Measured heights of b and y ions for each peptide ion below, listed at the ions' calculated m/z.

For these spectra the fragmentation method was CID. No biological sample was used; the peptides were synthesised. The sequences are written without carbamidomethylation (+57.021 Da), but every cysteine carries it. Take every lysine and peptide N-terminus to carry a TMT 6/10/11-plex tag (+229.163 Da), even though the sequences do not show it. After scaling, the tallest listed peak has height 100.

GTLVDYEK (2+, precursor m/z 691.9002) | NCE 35
287.192 3 b1+
376.276 23 y1+
388.239 11 b2+
501.323 20 b3+
505.318 7 y2+
600.392 20 b4+
668.382 98 y3+
715.419 100 b5+
783.409 27 y4+
878.482 7 b6+
882.477 16 y5+
995.561 10 y6+
1007.525 19 b7+
1096.609 5 y7+

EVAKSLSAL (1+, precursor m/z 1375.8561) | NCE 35
458.281 5 b2+
529.318 7 b3+
847.545 15 y6+
886.576 79 b4+
918.582 19 y7+
973.608 50 b5+
1017.651 35 y8+
1086.692 73 b6+
1173.724 86 b7+
1244.761 100 b8+

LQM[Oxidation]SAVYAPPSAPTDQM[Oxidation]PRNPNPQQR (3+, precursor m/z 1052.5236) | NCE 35
691.341 100 y11++
739.385 12 y6+
875.486 12 b6+
1023.992 62 y18++
1038.549 25 b7+
1109.586 50 b8+
1141.043 25 y20++
1343.129 12 y24++
1774.888 38 b15+

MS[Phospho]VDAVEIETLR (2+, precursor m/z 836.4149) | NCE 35
361.211 3 b1+
389.251 3 y3+
430.248 13 y7++
518.293 2 y4+
523.280 17 y9++
528.209 4 b2+
572.814 1 y10++
627.277 3 b3+
631.377 8 y5+
656.313 2 y11++
742.304 100 b4+
760.420 7 y6+
813.342 10 b5+
859.488 4 y7+
912.410 4 b6+
930.525 16 y8+
1041.453 5 b7+
1045.552 11 y9+
1144.621 15 y10+
1154.537 2 b8+
1283.579 2 b9+
1311.619 2 y11+
1497.711 3 b11+

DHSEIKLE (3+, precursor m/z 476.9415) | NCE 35
241.632 7 b2++
261.145 22 y2+
285.148 15 b3++
345.197 19 b1+
349.669 74 b4++
366.247 4 y4++
406.211 37 b5++
430.768 4 y5++
482.256 30 b2+
569.288 7 b3+
584.840 100 b6++
618.402 70 y3+
641.382 11 b7++
698.331 19 b4+
731.486 33 y4+
860.529 4 y5+

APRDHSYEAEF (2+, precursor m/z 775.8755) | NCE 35
301.207 7 b1+
398.260 1 b2+
403.727 3 b5++
447.243 4 b6++
499.199 1 y8++
528.775 9 b7++
554.361 3 b3+
577.249 1 y9++
593.296 44 b8++
628.815 37 b9++
658.272 4 y5+
669.388 41 b4+
693.336 100 b10++
745.304 8 y6+
806.447 3 b5+
882.363 26 y7+
893.479 1 b6+
997.390 3 y8+
1056.542 2 b7+
1185.585 2 b8+
1250.544 13 y10+
1256.622 2 b9+

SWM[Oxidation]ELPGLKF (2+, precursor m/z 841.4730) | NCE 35
317.202 8 b1+
503.282 9 b2+
523.344 14 y2+
636.428 3 y3+
650.317 5 b3+
693.450 6 y4+
758.934 31 b9++
779.360 29 b4+
790.502 100 y5+
892.444 36 b5+
903.586 24 y6+
989.496 1 b6+
1032.629 11 y7+
1046.518 2 b7+
1159.602 6 b8+
1179.665 4 y8+
1365.744 4 y9+

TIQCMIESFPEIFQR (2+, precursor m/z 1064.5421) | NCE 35
303.178 2 y2+
331.218 14 b1+
444.302 24 b2+
450.246 13 y3+
563.330 45 y4+
572.361 34 b3+
692.373 4 y5+
732.391 44 b4+
789.425 90 y6+
863.432 73 b5+
936.494 36 y7+
976.516 66 b6+
1023.526 100 y8+
1105.558 91 b7+
1152.568 71 y9+
1192.590 45 b8+
1265.652 48 y10+
1339.659 28 b9+
1396.693 36 y11+
1436.712 2 b10+
1556.724 41 y12+
1565.754 22 b11+
1678.838 11 b12+
1684.782 30 y13+
1797.866 21 y14+
1825.907 4 b13+
1953.965 9 b14+

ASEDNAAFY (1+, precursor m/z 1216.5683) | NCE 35
388.239 2 b2+
517.282 8 b3+
632.309 57 b4+
746.352 26 b5+
817.389 54 b6+
888.426 92 b7+
1035.495 100 b8+

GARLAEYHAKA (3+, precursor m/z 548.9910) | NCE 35
257.669 12 b3++
314.211 3 b4++
328.208 27 y4++
349.729 12 b5++
358.229 6 b2+
409.740 15 y5++
414.250 58 b6++
447.313 55 y2+
474.261 9 y6++
495.782 18 b7++
509.780 18 y7++
514.330 30 b3+
518.350 100 y3+
564.312 48 b8++
566.322 6 y8++
599.830 36 b9++
627.414 6 b4+
644.372 3 y9++
655.409 33 y4+
679.891 3 y10++
698.451 6 b5+
818.472 27 y5+
827.494 21 b6+
947.515 6 y6+
990.557 12 b7+
1127.616 3 b8+
1198.653 3 b9+